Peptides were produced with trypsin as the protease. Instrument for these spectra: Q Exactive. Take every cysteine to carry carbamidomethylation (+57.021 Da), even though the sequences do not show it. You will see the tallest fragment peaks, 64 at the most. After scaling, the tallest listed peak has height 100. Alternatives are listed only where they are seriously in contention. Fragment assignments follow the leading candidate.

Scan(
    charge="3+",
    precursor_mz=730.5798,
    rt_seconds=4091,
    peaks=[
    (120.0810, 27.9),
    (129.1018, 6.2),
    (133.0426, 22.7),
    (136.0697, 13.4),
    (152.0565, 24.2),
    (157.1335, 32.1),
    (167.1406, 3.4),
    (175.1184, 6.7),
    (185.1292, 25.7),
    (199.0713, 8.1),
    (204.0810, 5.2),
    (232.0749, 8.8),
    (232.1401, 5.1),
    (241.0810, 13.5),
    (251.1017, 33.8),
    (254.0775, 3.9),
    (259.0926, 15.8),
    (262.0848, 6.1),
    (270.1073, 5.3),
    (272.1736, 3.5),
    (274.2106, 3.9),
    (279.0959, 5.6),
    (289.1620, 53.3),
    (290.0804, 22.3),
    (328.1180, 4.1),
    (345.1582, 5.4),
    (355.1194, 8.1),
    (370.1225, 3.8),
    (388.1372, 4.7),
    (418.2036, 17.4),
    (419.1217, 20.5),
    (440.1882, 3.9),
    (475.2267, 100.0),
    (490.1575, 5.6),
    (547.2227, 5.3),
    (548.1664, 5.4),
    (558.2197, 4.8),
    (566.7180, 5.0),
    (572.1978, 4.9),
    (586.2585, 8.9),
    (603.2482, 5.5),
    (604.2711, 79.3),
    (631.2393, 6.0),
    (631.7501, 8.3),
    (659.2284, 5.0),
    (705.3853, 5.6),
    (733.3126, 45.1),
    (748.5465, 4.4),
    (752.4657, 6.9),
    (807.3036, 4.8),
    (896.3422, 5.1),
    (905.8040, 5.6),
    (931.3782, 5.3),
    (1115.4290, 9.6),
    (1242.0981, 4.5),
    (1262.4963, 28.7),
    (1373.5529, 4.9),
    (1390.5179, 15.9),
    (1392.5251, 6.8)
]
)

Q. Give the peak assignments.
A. y1 +R = 175.1184, y2 +G = 232.1401, y3 +G = 289.1620, y4 +E = 418.2036, y5 +G = 475.2267, y6 +E = 604.2711, y7 +E = 733.3126, b2 +IA = 185.1292, b3 +C = 345.1582, b5 +EE = 603.2482, y6-H2O = 586.2585, y9-H3PO4 = 931.3782, a2 = 157.1335, internal-AC-CO = 204.0810, internal-AC = 232.0749, internal-EE-H2O = 241.0810, internal-EE = 259.0926, internal-CE-CO = 262.0848, internal-CE = 290.0804, internal-EEE-H2O = 370.1225, internal-EEE = 388.1372, internal-CEE = 419.1217, internal-ACEE = 490.1575, internal-CEEE = 548.1664, F immonium = 120.0810, C(cam) immonium = 133.0426

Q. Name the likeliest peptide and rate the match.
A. IACEEEFS(ph)DS(ph)EEEGEGGR, secure, 99%

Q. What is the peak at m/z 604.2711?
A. m/z: 604.2711 | Ion: y6 | Description: the last 6 residues (EGEGGR), charge 1+

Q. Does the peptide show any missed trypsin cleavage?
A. Zero.

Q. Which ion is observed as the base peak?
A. m/z 475.2267 = y5; the last 5 residues (GEGGR), charge 1+.